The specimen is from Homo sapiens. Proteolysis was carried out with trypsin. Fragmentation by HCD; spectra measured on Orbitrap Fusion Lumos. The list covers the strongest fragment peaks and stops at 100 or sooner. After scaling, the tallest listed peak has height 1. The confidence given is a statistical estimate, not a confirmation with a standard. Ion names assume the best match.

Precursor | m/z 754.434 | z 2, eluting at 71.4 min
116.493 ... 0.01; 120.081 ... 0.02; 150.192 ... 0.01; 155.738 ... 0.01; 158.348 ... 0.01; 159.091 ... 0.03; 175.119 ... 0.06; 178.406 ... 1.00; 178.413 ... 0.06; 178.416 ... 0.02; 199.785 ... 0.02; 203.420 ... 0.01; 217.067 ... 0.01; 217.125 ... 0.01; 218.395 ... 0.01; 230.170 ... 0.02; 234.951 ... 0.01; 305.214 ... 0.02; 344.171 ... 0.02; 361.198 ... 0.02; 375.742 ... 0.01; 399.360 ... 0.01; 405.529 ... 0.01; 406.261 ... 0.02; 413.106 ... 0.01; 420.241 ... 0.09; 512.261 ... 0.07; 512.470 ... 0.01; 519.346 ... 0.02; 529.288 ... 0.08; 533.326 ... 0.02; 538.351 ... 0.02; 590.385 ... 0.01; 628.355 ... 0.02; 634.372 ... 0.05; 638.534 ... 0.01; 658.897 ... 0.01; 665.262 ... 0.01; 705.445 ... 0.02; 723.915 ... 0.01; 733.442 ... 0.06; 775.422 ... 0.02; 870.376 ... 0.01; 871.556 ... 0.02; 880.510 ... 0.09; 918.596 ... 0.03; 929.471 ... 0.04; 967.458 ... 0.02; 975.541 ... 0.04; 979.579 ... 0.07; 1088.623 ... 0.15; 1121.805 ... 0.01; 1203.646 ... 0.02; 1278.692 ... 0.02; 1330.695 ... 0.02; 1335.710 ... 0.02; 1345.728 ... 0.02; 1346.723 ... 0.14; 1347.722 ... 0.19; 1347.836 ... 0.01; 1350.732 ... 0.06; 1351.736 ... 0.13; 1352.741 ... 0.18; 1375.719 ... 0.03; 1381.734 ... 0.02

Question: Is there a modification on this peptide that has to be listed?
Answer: Yes, this peptide has a TMTpro tag on the N-terminus.

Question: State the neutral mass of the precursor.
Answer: The value is 1506.853 Da, the product of (m/z − 1.00728) and 2.

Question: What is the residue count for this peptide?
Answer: The peptide is 10 residues long.

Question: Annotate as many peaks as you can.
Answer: 175.119 (y1) | 361.198 (y2) | 529.288 (y4) | 628.355 (y5) | 775.422 (y6) | 975.541 (y8) | 1088.623 (y9) | 420.241 (b1) | 533.326 (b2) | 634.372 (b3) | 733.442 (b4) | 880.510 (b5) | 979.579 (b6) | 344.171 (y2-NH3) | 512.261 (y4-NH3) | 705.445 (a4) | 120.081 (immonium F) | 159.091 (immonium W) | 305.214 (tag ion)

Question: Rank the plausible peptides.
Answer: (tmtpro)-DITVFVPAWR
Conf.: 0.99